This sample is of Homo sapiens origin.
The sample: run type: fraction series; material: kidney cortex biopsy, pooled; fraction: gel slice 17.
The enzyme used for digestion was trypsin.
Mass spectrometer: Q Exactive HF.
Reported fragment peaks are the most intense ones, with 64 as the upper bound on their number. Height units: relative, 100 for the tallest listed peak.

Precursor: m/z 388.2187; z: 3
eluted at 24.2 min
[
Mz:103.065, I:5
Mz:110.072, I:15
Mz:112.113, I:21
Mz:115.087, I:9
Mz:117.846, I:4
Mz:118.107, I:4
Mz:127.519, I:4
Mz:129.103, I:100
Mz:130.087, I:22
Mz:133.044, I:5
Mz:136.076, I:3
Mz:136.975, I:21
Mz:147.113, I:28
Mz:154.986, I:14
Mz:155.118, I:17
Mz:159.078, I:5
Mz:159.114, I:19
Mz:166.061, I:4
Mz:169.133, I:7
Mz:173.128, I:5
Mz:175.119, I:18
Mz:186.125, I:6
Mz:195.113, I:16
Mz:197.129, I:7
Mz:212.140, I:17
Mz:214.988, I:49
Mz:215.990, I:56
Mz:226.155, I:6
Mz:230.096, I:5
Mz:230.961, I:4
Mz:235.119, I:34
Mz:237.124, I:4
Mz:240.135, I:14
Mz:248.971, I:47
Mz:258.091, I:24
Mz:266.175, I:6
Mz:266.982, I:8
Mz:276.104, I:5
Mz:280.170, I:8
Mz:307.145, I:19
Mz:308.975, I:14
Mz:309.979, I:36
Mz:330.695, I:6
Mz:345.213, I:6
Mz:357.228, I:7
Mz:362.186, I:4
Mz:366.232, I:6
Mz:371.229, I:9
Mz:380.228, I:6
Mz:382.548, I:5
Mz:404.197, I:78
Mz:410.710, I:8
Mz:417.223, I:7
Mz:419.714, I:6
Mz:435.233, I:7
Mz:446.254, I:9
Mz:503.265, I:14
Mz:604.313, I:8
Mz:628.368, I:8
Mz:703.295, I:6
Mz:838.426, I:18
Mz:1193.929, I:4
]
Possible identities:
1. [Delta:H(2)C(2)]-IGKPHTVPC[Carbamidomethyl]K, probability 75%
Labelled peaks:
| m/z | ion |
|---|---|
| 129.10 | y1-H2O |
| 404.20 | y3 |
| 147.11 | y1 |
| 130.09 | y1-NH3 |
| 112.11 | a1 |
| 307.15 | y2 |
| 838.43 | y7 |
| 110.07 | imm. H |
| 503.27 | y4 |
| 371.23 | b7-H2O^2 |
| 604.31 | y5 |
| 410.71 | y7-H2O^2 |
| 280.17 | b5^2 |
| 435.23 | internal PHTV |
| 197.13 | b2 |
| 169.13 | a2 |
| 330.70 | b6^2 |
| 380.23 | b7^2 |
| 419.71 | y7^2 |
| 133.04 | imm. C(cam) |
| 382.55 | parent-NH3^3 |
| 362.19 | y6-H2O^2 |